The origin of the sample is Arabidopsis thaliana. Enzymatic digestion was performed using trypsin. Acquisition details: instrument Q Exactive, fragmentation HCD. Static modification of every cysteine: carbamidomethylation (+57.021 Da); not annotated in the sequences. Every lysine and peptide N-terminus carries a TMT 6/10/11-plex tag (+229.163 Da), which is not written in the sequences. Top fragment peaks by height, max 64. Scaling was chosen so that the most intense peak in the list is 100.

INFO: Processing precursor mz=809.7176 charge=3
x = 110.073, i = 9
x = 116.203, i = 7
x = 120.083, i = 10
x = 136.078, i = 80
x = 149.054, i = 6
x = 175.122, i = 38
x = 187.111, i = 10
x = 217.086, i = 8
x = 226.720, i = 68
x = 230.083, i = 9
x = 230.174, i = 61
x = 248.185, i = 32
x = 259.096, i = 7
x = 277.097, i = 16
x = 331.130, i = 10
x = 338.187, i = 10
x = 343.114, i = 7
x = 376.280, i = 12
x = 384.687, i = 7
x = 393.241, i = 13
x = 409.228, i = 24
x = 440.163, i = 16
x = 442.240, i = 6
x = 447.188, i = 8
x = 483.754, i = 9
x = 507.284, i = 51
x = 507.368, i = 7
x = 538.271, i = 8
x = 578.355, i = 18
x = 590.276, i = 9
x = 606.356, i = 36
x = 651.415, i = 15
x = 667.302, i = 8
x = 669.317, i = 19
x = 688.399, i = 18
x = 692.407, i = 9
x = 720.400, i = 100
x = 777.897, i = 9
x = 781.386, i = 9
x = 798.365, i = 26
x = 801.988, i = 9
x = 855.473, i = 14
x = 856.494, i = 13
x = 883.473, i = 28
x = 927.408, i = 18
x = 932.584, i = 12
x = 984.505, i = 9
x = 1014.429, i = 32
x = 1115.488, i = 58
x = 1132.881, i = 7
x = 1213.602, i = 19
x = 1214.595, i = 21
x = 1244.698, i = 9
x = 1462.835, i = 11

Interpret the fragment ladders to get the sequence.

Precursor m/z = 809.7176, charge = 3+, neutral mass = 2426.131 Da.

From the C-terminus, the y series, with water plus one proton (19.018) as its origin:
y1 175.122: +156.104 = R
y2 338.187: +163.065 = Y
y3 409.228: +71.041 = A
y4 538.271: +129.043 = E
y5 669.317: +131.046 = M
y6 798.365: +129.048 = E
y7 927.408: +129.043 = E
y8 1014.429: +87.021 = S
y9 1115.488: +101.059 = T
Going from the last y ion to the whole peptide (MH+): 1311.65 = residues not identified by this step

Stepping through the b ions from the N-terminus, beginning from a proton (1.007):
b1 393.241: +392.234 = Y with the terminal +229.16
b2 507.284: +114.043 = N
b3 606.356: +99.072 = V
b4 720.400: +114.044 = N
b5 883.473: +163.073 = Y
b6 984.505: +101.032 = T

The complement of y 1115.488 lies 328.15 from b 984.505: residues not identified by this step

Sequence with mass gaps: YNVNYT[328.15 Da]TSEEMEAYR.

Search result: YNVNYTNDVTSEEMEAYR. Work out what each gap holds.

NDV accounts for the 328.15 gap (calc. 328.138).
Peptide mass: 2426.090 Da (calculated).

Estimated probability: 0.99
Peak assignments:
- 175.12: y1
- 338.19: y2
- 409.23: y3
- 538.27: y4
- 669.32: y5
- 798.37: y6
- 927.41: y7
- 1014.43: y8
- 1115.49: y9
- 393.24: b1
- 507.28: b2
- 606.36: b3
- 720.40: b4
- 883.47: b5
- 984.51: b6
- 1213.60: b8
- 578.36: a3
- 692.41: a4
- 855.47: a5
- 217.09: internal-SE
- 230.08: internal-ND
- 259.10: internal-EE
- 331.13: internal-TND
- 136.08: imm(Y)
- 230.17: tag ion
- 1214.60: b8 M+1
Likely co-fragmented peptide: GVTSNPAIFQK (2+, m/z 810.49): y1 376.28, y3 651.42, b5 688.40, b7 856.49, y6 932.58, b10 1244.70